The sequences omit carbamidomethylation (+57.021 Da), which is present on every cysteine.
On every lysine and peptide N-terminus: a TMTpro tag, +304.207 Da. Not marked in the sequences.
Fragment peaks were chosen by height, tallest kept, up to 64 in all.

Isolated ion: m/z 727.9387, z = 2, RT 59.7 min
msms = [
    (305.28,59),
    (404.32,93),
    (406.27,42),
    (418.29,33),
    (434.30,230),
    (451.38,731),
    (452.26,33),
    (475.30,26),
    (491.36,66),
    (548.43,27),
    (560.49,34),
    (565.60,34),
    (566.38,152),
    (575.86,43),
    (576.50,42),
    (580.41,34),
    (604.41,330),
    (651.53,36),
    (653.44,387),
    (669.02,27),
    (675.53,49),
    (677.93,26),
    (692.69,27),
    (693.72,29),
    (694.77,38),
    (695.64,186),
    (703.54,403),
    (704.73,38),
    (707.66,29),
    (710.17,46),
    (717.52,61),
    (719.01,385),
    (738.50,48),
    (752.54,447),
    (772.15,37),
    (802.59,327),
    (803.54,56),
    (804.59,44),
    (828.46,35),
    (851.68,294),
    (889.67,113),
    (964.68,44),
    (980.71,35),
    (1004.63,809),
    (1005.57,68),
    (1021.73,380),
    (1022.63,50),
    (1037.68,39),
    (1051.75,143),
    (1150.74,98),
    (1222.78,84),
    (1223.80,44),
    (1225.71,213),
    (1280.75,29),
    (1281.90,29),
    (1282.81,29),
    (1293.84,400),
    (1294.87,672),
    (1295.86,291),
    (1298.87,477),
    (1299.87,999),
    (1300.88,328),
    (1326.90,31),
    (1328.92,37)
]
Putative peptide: EGLVVSDK 99%
Monoisotopic mass: 1453.8637 Da | Explained intensity: 52% | Bonds covered: 7 of 7 | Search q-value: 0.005 | Source protein: Small ribosomal subunit protein uS17 (rpsQ, A0A5P2D8Q3) | Taxon: Streptomyces venezuelae | Precursor neutral mass: 1453.863 Da
Assigned peaks: 406.27 (a1+), 434.30 (b1+), 451.38 (y1+), 452.26 (y1+ isotope), 491.36 (b2+), 548.43 (y2-H2O+), 566.38 (y2+), 576.50 (a3+), 604.41 (b3+), 653.44 (y3+), 675.53 (a4+), 703.54 (b4+), 704.73 (b4+ isotope), 719.01 (prec-H2O++), 752.54 (y4+), 802.59 (b5+), 803.54 (b5+ isotope), 851.68 (y5+), 889.67 (b6+), 964.68 (y6+), 1004.63 (b7+), 1005.57 (b7+ isotope), 1021.73 (y7+), 1022.63 (y7+ isotope)

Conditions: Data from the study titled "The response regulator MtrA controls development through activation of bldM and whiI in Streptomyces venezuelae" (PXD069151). Source species: Streptomyces venezuelae. The study asks how the response regulator MtrA controls development in Streptomyces venezuelae, whose deletion mutant is bald on R2YE but sporulates on MYM agar. Wild-type and mtrA deletion strains were grown on MYM or R2YE (without glucose) agar and compared by TMT-multiplexed proteomics. The sample: strain: NRRL B-65442; material: mycelium from agar colonies; time: 5 days; mixed channels: wild type and mtrA deletion, each on MYM agar and R2YE agar; genome: NZ_CP018074.1. Digestion of the proteins employed trypsin. Spectra from Orbitrap Eclipse, fragmentation method CID. Low-resolution MS/MS; allow 0.5 m/z on fragment masses.